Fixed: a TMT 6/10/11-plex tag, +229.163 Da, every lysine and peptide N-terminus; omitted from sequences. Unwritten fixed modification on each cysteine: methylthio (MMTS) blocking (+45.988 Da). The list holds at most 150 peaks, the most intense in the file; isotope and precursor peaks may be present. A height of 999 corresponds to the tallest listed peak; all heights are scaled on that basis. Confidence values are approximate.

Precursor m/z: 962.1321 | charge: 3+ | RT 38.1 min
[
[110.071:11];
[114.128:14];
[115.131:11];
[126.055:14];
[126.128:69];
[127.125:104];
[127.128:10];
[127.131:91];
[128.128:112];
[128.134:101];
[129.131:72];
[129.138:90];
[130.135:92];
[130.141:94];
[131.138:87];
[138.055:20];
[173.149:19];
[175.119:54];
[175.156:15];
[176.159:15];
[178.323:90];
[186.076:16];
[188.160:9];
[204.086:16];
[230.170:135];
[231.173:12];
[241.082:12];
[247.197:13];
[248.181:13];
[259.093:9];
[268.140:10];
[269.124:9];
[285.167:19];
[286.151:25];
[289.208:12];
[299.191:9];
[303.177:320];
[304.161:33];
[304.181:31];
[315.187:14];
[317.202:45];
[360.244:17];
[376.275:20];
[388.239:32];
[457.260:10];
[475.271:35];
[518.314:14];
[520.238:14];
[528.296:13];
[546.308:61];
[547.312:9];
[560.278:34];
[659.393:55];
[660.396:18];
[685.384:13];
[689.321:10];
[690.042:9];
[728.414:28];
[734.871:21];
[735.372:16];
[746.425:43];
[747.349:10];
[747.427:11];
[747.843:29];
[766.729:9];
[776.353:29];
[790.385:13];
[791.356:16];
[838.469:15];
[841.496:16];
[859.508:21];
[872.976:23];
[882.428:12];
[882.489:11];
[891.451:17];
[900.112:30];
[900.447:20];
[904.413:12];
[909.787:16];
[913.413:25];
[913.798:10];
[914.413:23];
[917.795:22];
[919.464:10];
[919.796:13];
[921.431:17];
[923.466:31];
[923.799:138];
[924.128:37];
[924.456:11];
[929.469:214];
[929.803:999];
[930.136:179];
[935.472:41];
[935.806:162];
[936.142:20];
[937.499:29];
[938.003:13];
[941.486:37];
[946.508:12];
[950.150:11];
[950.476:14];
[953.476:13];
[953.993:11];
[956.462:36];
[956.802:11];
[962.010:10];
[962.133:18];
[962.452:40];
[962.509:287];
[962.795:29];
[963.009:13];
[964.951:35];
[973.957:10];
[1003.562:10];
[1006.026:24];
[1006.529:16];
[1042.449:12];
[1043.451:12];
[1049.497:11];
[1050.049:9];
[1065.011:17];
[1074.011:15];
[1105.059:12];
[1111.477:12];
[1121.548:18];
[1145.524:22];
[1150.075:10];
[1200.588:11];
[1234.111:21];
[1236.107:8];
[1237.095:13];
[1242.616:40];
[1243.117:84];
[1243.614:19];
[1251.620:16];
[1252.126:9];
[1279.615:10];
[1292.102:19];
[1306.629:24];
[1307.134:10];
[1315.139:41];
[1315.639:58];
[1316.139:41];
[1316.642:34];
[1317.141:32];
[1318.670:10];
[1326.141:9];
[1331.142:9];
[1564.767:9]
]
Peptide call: SASALSISGGEEKS[+79.9663]EHSEAADQR
Probability: 0.99
Lower-ranked matches: none found
Modifications: phosphorylation on S14
Elemental formula: C109[13C]8H193N32[15N]2O48P
Calculated mass: 2883.3653 Da
Error: +3.2 ppm
Backbone bonds with an ion: 17 of 22
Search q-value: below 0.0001
Precursor neutral mass: 2883.374 Da
Stretches of unproven order: S8-G9, G10-E12, A19-D21
Explained peaks: imm. H (110.071), reporter ion (126.128), reporter ion (127.125), reporter ion (127.128), reporter ion (127.131), reporter ion (128.128), reporter ion (128.134), reporter ion (129.131), reporter ion (129.138), reporter ion (130.135), reporter ion (130.141), reporter ion (131.138), y1 (175.119), whole tag (230.170), whole tag isotope (231.173), y2-H2O (285.167), y2-NH3 (286.151), a1 (289.208), y2 (303.177), y2 isotope (304.181), b1 (317.202), a2 (360.244), b2 (388.239), b3-H2O (457.260), b3 (475.271), a4 (518.314), b4-H2O (528.296), b4 (546.308), b4 isotope (547.312), y5 (560.278), b5 (659.393), b5 isotope (660.396), y6 (689.321), b6-H2O (728.414), y11-H3PO4^2 (734.871), y11-H3PO4^2 isotope (735.372), b6 (746.425), b6 isotope (747.427), y7 (776.353), b13^2 (838.469), b7-H2O (841.496), b7 (859.508), b14-H3PO4^2 (872.976), y8 (913.413), y8 isotope (914.413), prec-H3PO4^3 (929.469), b15-H3PO4^2 (937.499), b15-H3PO4^2 isotope (938.003), prec-NH3^3 (956.462), prec-NH3^3 isotope (956.802), prec^3 (962.133), b9 (1003.562), b16-H3PO4^2 (1006.026), b16-H3PO4^2 isotope (1006.529), y9 (1042.449), y9 isotope (1043.451), y10-H3PO4 (1111.477), b21-H3PO4^2 (1242.616), b21-H3PO4^2 isotope (1243.117), b21-H3PO4^2 2nd isotope (1243.614), b12 (1318.670)

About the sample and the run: Source organism: Mus musculus. Conditions of this sample: strain: C57BL/6J; material: quadriceps muscle; extract: TiO2 phosphopeptide enrichment (acetyl-lysine flow-through); sex: male; mixed groups: young, aged, aged + Corylin, pooled reference. Digestion: trypsin. The measurements were made on Orbitrap Fusion Lumos.